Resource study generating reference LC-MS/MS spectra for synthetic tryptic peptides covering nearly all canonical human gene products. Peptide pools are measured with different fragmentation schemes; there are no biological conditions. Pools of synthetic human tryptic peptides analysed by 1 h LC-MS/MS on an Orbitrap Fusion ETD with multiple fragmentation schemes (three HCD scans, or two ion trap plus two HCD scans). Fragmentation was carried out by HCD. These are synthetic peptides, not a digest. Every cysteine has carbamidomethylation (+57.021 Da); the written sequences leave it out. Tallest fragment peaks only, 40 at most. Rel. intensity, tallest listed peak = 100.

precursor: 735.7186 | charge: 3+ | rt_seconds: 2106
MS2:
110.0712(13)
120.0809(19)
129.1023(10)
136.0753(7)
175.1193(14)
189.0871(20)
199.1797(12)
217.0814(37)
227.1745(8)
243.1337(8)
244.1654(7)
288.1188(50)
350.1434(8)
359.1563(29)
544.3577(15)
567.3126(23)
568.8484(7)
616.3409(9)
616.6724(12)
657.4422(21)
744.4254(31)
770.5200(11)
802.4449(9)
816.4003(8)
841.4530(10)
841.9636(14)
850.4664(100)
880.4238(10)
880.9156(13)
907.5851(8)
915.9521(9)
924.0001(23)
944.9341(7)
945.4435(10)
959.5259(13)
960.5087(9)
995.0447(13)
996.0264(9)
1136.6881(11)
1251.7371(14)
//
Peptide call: SEAAFPDHVDTQHLIKQLR [almost certain, 99%]
PTMs: none
Elemental formula: C97H153N29O30
Precursor mass error: +0.1 ppm
Precursor neutral mass: 2204.134 Da
Residues the ladder does not order: S1-E2, P6-D7, H8-D10, T11-Q12, K16-L18
Assignments: imm H (110.07), imm F (120.08), y_1 (175.12), a_2 (189.09), internal-LI-CO (199.18), b_2 (217.08), internal-LI (227.17), b_3 (288.12), internal-PDH (350.14), b_4 (359.16), y_4 (544.36), y_9++ (568.85), y_5 (657.44), y_12++ (744.43), y_6 (770.52), y_14-H2O++ (841.45), y_14++ (850.47), y_7 (907.59), y_15++ (924.00), y_16++ (959.53), y_17++ (995.04), y_9 (1136.69)